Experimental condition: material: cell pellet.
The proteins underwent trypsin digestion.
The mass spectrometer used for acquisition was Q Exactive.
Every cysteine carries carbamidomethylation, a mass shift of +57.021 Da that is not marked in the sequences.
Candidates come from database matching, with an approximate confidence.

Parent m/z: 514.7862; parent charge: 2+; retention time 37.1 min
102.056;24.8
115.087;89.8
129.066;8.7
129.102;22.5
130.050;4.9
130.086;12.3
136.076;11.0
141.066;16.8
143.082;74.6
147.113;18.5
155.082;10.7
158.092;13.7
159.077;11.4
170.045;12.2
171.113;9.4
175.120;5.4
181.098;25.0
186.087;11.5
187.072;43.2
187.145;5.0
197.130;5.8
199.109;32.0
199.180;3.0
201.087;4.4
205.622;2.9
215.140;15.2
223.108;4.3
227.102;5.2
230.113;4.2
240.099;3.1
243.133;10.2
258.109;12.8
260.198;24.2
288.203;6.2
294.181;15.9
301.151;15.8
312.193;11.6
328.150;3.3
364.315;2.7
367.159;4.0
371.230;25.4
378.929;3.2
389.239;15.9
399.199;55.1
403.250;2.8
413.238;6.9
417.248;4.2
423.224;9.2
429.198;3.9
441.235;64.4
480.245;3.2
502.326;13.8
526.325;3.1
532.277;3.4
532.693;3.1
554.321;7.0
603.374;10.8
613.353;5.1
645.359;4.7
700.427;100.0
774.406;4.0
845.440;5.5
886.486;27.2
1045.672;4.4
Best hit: AAGEPTIELK
Probability correct: 99%
Calculated monoisotopic mass: 1027.5550 Da
Explained intensity: 75%
Bond coverage: 7 of 9
Precursor neutral mass: 1027.558 Da
Order not fixed by the main ion series: G3-E4
Matched peaks: [(102.056, "imm E"), (115.087, "a2"), (129.066, "AG internal"), (129.102, "y1-H2O"), (130.086, "y1-NH3"), (143.082, "b2"), (147.113, "y1"), (159.077, "GE-CO internal"), (171.113, "PT-CO internal"), (181.098, "PT-H2O internal"), (187.072, "GE internal"), (187.145, "TI-CO internal"), (197.130, "TI-H2O internal"), (199.109, "PT internal"), (215.140, "TI internal"), (227.102, "EP internal"), (240.099, "AGE-H2O internal"), (243.133, "IE internal"), (258.109, "AGE internal"), (260.198, "y2"), (294.181, "PTI-H2O internal"), (312.193, "PTI internal"), (328.150, "EPT internal"), (371.230, "y3-H2O"), (389.239, "y3"), (441.235, "EPTI internal"), (502.326, "y4"), (554.321, "PTIEL internal"), (603.374, "y5"), (700.427, "y6"), (886.486, "y8")]
Likely interfering peptide: NAAELDELR (2+, m/z 515.76): y1 175.120, b2 186.087, y2 288.203, y3 417.248, y4 532.277, y5 645.359, y6 774.406, y7 845.440